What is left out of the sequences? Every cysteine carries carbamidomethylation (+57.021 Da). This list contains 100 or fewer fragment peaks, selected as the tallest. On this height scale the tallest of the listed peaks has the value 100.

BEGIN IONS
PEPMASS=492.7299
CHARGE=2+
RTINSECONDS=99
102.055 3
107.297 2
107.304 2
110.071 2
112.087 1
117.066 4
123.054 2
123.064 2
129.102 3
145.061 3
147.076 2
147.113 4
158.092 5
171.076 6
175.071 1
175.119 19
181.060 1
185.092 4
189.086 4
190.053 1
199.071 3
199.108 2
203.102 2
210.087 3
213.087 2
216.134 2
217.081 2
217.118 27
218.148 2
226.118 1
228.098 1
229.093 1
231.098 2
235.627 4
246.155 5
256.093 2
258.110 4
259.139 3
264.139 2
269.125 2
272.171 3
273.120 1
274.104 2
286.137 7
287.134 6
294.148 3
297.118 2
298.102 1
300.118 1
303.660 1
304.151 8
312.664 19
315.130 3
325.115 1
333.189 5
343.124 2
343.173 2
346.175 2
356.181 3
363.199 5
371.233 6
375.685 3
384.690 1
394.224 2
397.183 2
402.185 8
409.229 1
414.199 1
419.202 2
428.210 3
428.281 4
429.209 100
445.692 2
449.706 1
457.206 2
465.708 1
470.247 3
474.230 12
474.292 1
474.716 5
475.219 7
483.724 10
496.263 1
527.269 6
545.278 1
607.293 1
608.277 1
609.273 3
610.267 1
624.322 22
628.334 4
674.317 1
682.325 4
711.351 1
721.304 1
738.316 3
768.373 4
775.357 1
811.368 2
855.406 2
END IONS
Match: ESGSPGHSAR (confidence 99%)
Chemical formula: C38H61N15O16; Mass error: +3.2 ppm; Intensity explained: 32%; Bond coverage: 9 of 9; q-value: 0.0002; From protein: Polyprenol dehydrogenase (DHRSX, Q8N5I4); Location: 168-177; Observed mass: 983.445 Da; Stretches of unproven order: none
Marked peaks:
- 102.055: a(1)
- 110.071: H immonium
- 112.087: R-NH3 immonium
- 158.092: y(1)-NH3
- 175.119: y(1)
- 189.086: a(2)
- 199.071: b(2)-H2O
- 217.081: b(2)
- 246.155: y(2)
- 256.093: b(3)-H2O
- 264.139: y(5)++
- 274.104: b(3)
- 303.660: y(6)-H2O++
- 304.151: y(6)-NH3++
- 312.664: y(6)++
- 333.189: y(3)
- 343.124: b(4)-H2O
- 356.181: y(7)++
- 375.685: y(8)-H2O++
- 384.690: y(8)++
- 419.202: y(9)-H2O++
- 428.210: y(9)++
- 470.247: y(4)
- 483.724: precursor-H2O++
- 527.269: y(5)
- 607.293: y(6)-NH3
- 624.322: y(6)
- 711.351: y(7)
- 768.373: y(8)
- 855.406: y(9)

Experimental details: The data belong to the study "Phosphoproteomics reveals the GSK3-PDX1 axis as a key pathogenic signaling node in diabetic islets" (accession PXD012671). Organisms in this study: Homo sapiens and Mus musculus. SDC lysis, single-step reduction/alkylation, tryptic digestion (iST); phosphopeptides enriched with TiO2 (EasyPhos); single-run LC-MS/MS without prefractionation on Q Exactive. Sample conditions: material: pancreatic islets. Proteolysis was carried out with trypsin. Which instrument and fragmentation? Q Exactive and HCD.